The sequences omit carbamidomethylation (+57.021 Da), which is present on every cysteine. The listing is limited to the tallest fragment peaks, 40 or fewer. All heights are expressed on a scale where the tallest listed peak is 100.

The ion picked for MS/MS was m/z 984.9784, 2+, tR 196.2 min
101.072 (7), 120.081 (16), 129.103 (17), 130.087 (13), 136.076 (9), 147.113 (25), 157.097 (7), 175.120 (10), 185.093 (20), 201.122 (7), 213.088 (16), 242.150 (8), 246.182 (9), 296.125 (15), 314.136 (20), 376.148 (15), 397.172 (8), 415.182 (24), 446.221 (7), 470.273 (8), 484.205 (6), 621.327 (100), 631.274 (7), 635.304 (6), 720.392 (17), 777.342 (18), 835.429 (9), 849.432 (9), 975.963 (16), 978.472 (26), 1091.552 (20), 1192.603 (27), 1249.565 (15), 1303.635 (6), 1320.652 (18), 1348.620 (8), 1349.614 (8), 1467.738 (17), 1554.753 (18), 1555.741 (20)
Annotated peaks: 147.11 y1; 246.18 y2; 621.33 y5; 720.39 y6; 849.43 y7; 978.47 y8; 1091.55 y9; 1192.60 y10; 1320.65 y11; 1467.74 y12; 1554.75 y13; 185.09 b2; 314.14 b3; 415.18 b4; 777.34 b7; 1249.57 b11; 1348.62 b12; 129.10 y1-H2O; 130.09 y1-NH3; 1303.64 y11-NH3; 296.13 b3-H2O; 397.17 b4-H2O; 484.21 b5-H2O; 631.27 b6-H2O; 157.10 a2; 975.96 p-H2O²⁺; 213.09 int(PD); 376.15 int(PDY); 120.08 immonium F; 136.08 immonium Y; 1349.61 b12+i
Proposed peptides:
* PSETSFQTLEEVPDYVK - firm, 99%
Modified residues: none | Elemental formula: C88H133N19O32 | Error: +3.0 ppm | Explained intensity: 87% | Bonds covered: 13 of 16 | Taxon: Homo sapiens

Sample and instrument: Sampled organism(s): Homo sapiens. Conditions of this sample: material: cell line; strain: TYKNU. Enzyme used for proteolysis: trypsin. Fragmentation used: HCD.